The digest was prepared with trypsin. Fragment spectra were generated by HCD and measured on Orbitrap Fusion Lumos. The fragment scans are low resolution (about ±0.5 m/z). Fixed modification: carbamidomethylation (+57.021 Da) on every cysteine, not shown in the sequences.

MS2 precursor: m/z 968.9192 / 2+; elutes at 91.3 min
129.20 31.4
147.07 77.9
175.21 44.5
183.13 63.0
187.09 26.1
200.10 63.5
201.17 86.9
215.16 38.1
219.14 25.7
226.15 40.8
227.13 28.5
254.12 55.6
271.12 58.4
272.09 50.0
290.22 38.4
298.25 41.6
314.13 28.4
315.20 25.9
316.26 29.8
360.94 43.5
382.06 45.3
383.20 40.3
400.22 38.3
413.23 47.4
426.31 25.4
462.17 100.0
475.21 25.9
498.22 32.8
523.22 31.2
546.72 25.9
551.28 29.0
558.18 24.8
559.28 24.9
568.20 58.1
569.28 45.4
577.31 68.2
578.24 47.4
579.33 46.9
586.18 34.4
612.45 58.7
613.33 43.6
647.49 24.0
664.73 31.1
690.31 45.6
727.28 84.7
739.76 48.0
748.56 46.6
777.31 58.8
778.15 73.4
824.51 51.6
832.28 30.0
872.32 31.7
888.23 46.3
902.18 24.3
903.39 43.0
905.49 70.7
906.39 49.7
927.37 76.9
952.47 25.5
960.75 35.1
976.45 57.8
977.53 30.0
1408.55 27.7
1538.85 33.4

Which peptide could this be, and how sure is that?
EAAQWMDEAQSLDTADR [near certain, 99%]

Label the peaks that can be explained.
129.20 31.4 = none
147.07 77.9 = none
175.21 44.5 = y1
183.13 63.0 = b2-H2O
187.09 26.1 = none
200.10 63.5 = none
201.17 86.9 = b2
215.16 38.1 = none
219.14 25.7 = none
226.15 40.8 = none
227.13 28.5 = none
254.12 55.6 = b3-H2O
271.12 58.4 = none
272.09 50.0 = none
290.22 38.4 = y2
298.25 41.6 = none
314.13 28.4 = none
315.20 25.9 = none
316.26 29.8 = none
360.94 43.5 = none
382.06 45.3 = b4-H2O
383.20 40.3 = none
400.22 38.3 = b4
413.23 47.4 = none
426.31 25.4 = none
462.17 100.0 = y4
475.21 25.9 = none
498.22 32.8 = none
523.22 31.2 = none
546.72 25.9 = none
551.28 29.0 = none
558.18 24.8 = a5
559.28 24.9 = y5-H2O
568.20 58.1 = b5-H2O
569.28 45.4 = none
577.31 68.2 = y5
578.24 47.4 = none
579.33 46.9 = none
586.18 34.4 = b5
612.45 58.7 = none
613.33 43.6 = none
647.49 24.0 = none
664.73 31.1 = none
690.31 45.6 = y6
727.28 84.7 = none
739.76 48.0 = none
748.56 46.6 = none
777.31 58.8 = y7
778.15 73.4 = none
824.51 51.6 = none
832.28 30.0 = b7
872.32 31.7 = none
888.23 46.3 = none
902.18 24.3 = none
903.39 43.0 = none
905.49 70.7 = y8
906.39 49.7 = y8 13C
927.37 76.9 = none
952.47 25.5 = none
960.75 35.1 = none
976.45 57.8 = y9
977.53 30.0 = y9 13C
1408.55 27.7 = none
1538.85 33.4 = none